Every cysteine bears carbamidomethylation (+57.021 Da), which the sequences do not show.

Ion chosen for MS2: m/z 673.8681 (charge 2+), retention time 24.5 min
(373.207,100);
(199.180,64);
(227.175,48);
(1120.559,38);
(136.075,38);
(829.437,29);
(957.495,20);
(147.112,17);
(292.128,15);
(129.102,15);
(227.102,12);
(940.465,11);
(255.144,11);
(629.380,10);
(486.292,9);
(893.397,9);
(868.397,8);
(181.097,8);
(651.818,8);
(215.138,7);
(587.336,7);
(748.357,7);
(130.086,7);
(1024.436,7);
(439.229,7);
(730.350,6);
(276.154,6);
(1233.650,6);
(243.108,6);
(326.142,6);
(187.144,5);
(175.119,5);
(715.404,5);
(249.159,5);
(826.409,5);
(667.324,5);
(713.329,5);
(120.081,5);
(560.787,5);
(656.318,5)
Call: ILYQNQTIPEK
How sure: very strong
Not ruled out: -
PTMs: none | Formula: C61H99N15O19 | Theoretical neutral mass: 1345.7242 Da | Matched intensity: 79% | Backbone bonds with an ion: 9 of 10 | Order not fixed by the main ion series: N5-Q6
Identified fragments: {"y1-H2O": 129.102, "y1-NH3": 130.086, "imm Y": 136.075, "y1": 147.112, "internal TI-CO": 187.144, "a2": 199.180, "internal TI": 215.138, "internal PE": 227.102, "b2": 227.175, "internal QN": 243.108, "y2": 276.154, "internal YQ": 292.128, "y3": 373.207, "y4": 486.292, "y9++": 560.787, "y5": 587.336, "y7": 829.437, "y8-NH3": 940.465, "y8": 957.495, "y9": 1120.559, "y10": 1233.650}

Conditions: The proteins had been digested by trypsin. These are HCD spectra.